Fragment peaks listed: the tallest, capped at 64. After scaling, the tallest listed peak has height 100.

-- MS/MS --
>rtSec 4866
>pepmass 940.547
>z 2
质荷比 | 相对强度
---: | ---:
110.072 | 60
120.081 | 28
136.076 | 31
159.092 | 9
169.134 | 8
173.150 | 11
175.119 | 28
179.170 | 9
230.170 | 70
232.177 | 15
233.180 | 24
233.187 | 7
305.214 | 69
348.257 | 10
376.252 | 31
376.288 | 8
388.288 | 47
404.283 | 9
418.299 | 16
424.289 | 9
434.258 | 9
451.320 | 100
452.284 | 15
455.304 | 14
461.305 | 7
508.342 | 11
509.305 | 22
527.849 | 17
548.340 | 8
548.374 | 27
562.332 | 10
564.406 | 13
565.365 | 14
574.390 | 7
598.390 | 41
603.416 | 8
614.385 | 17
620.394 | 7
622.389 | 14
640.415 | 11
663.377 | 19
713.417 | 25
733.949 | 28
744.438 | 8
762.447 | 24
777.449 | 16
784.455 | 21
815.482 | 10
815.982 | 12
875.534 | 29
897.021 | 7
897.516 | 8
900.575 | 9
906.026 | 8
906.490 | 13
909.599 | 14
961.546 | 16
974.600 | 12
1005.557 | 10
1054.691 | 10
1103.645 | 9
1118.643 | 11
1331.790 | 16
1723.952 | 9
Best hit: [TMTpro]-AWTVLVEYYK[TMTpro], 99%
Mods: a TMTpro tag on the N-terminus and a TMTpro tag on K10; Theoretical neutral mass: 1879.0741 Da; Intensity explained: 35%; Backbone bonds with an ion: 9 of 9; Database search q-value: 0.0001; Source protein: Bifunctional 3'-phosphoadenosine 5'-phosphosulfate synthase 1 (Papss1, Q60967); Protein positions: 610-619; Taxon: Mus musculus; Neutral mass: 1879.079 Da; Stretches of unproven order: none
Ions assigned: 136.076 imm. Y | 159.092 imm. W | 305.214 whole tag | 348.257 a1 | 376.252 b1 | 451.320 y1 | 562.332 b2 | 614.385 y2 | 663.377 b3 | 744.438 b4-H2O | 762.447 b4 | 777.449 y3 | 875.534 b5 | 906.490 y4 | 974.600 b6 | 1005.557 y5 | 1103.645 b7 | 1118.643 y6

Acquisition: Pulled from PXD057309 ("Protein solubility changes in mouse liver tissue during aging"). The sample derives from Mus musculus. Peptides were produced with trypsin as the protease. Peptides were fragmented with HCD and the spectra were recorded on Orbitrap Exploris 480.